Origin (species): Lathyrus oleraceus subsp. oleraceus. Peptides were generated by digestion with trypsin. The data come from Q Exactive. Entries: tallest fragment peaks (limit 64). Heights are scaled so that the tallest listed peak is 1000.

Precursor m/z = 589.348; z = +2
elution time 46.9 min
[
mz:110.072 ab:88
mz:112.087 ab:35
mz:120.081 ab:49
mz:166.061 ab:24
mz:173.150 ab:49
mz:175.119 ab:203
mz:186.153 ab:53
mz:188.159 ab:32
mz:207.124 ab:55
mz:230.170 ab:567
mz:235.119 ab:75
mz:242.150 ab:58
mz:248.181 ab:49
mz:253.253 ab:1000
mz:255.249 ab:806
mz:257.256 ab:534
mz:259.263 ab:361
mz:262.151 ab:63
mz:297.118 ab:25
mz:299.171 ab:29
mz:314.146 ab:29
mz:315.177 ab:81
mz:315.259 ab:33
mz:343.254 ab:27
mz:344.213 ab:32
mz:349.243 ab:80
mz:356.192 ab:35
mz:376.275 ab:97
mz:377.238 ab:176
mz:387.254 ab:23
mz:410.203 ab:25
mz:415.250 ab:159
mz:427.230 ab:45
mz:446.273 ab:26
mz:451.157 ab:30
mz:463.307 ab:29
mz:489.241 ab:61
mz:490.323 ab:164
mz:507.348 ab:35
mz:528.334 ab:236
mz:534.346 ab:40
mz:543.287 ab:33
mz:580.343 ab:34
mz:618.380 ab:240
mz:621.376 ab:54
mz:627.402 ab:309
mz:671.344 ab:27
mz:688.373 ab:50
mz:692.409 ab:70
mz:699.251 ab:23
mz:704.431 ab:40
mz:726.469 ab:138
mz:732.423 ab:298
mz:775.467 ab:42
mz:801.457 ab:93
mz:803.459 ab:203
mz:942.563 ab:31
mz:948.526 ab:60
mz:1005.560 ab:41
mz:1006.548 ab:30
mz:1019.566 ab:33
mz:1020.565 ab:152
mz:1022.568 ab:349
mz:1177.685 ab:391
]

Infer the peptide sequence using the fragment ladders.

The precursor m/z of 589.348 at charge 2+ translates to a neutral mass of 1176.681 Da.

y series read C-terminus first; origin at water plus a proton (19.018):
y1 175.119: +156.101 = R
y2 262.151: +87.032 = S
y4 446.273: +184.122 = possibly A + L/I (order not shown)
y6 688.373: +242.100 = possibly N + Q (order not shown)
y7 801.457: +113.084 = L/I
Intact peptide (MH+) less the final y ion: 376.23 = F with the terminal +229.16

Series: b; read from: N-terminus; start: a proton (1.007):
b1 377.238: +376.231 = F with the terminal +229.16
b2 490.323: +113.085 = L/I
b3 618.380: +128.057 = Q
b4 732.423: +114.043 = N
b5 803.459: +71.036 = A
What is left from the last b ion to MH+ less water: 356.22 = an unread stretch

From b 803.459, y 262.151 and the neutral mass: 113.09 = L/I

Assigned peptide (+229.16)-FLQNAISR, theoretical mass 1176.682 Da. The steps do not tell L from I, so the letters chosen there are not shown by the ladders.

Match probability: 0.99
Labelled peaks: R-NH3 immonium 112.087 | F immonium 120.081 | y1 175.119 | intact tag 230.170 | y2 262.151 | int NAI 299.171 | int QNA 314.146 | a1 349.243 | int LQN 356.192 | b1 377.238 | int LQNA 427.230 | y4 446.273 | b2 490.323 | y5-NH3 543.287 | p-H2O++ 580.343 | b3 618.380 | y6-NH3 671.344 | y6 688.373 | a4 704.431 | b4 732.423 | a5 775.467 | y7 801.457 | b5 803.459 | p 1177.685